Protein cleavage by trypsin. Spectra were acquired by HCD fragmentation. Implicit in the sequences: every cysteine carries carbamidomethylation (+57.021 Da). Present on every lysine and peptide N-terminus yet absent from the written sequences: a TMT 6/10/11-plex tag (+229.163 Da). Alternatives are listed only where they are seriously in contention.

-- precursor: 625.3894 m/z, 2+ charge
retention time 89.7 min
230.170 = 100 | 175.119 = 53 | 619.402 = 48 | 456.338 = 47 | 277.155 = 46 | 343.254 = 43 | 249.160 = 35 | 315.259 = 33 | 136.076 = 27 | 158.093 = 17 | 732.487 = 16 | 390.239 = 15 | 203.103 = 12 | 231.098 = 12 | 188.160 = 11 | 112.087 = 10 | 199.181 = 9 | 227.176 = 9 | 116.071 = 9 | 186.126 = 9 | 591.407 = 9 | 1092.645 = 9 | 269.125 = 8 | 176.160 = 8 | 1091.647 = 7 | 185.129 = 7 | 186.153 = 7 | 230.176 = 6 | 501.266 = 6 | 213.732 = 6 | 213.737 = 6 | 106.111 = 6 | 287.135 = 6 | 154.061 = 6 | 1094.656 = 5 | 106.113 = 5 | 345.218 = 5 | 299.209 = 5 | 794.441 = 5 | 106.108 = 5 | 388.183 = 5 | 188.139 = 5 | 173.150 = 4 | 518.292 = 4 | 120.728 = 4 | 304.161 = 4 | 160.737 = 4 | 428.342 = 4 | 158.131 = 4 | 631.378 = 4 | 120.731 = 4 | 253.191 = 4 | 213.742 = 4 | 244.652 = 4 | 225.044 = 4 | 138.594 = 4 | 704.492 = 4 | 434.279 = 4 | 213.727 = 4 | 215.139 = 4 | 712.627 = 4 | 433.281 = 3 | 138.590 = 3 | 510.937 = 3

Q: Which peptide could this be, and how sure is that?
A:
* IIYILTER (very high)

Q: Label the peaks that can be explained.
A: 112.087 R-17 immonium | 136.076 Y immonium | 158.093 y1-17 | 175.119 y1 | 199.181 internal IL-28 | 203.103 internal TE-28 | 215.139 internal LT | 227.176 internal IL | 230.170 intact tag | 231.098 internal TE | 249.160 internal IY-28 | 277.155 internal IY | 287.135 y2-17 | 304.161 y2 | 315.259 a1 | 343.254 b1 | 388.183 y3-17 | 390.239 internal IYI | 428.342 a2 | 456.338 b2 | 501.266 y4-17 | 518.292 y4 | 591.407 a3 | 619.402 b3 | 631.378 y5 | 704.492 a4 | 732.487 b4 | 794.441 y6

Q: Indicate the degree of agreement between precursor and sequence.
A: With a calculated m/z of 625.3895, the error comes to -0.2 ppm.